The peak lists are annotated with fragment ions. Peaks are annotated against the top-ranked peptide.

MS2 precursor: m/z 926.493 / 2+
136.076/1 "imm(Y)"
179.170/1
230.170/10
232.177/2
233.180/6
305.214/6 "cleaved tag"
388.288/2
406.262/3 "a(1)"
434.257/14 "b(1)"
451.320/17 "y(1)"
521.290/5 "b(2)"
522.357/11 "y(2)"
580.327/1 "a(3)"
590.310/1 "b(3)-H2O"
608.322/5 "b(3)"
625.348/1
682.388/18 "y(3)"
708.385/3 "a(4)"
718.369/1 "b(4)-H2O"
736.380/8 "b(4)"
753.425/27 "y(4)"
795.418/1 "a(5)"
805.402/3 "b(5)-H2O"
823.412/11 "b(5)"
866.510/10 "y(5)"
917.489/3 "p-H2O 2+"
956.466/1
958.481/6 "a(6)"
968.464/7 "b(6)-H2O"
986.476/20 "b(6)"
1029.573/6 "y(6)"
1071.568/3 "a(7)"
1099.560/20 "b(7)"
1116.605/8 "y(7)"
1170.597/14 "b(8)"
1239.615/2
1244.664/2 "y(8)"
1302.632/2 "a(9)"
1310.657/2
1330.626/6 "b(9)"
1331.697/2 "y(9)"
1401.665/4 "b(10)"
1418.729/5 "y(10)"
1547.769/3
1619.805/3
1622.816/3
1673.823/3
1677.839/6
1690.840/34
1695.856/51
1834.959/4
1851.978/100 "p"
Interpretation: (tmtpro)-ESSQSYIAC(cam)AK(tmtpro)
ID confidence: confident, 99%
Modifications: a TMTpro tag on the N-terminus, carbamidomethylation on C9 and a TMTpro tag on K11
Monoisotopic mass: 1850.9693 Da
Bond coverage: 10 of 10
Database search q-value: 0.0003
From protein: Reticulon (RTN4, A0A9F3VZH3)
Location: 251-261
Residues the ladder does not order: none

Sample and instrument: Organism of origin: Python bivittatus. Recorded for this sample: material: heart ventricle tissue; mixed: pooled feeding timepoints (TMT multiplex). Protein cleavage by trypsin. Mass spectrometer: Q Exactive HF-X. The software merged each recognised isotope cluster into one peak at charge 1.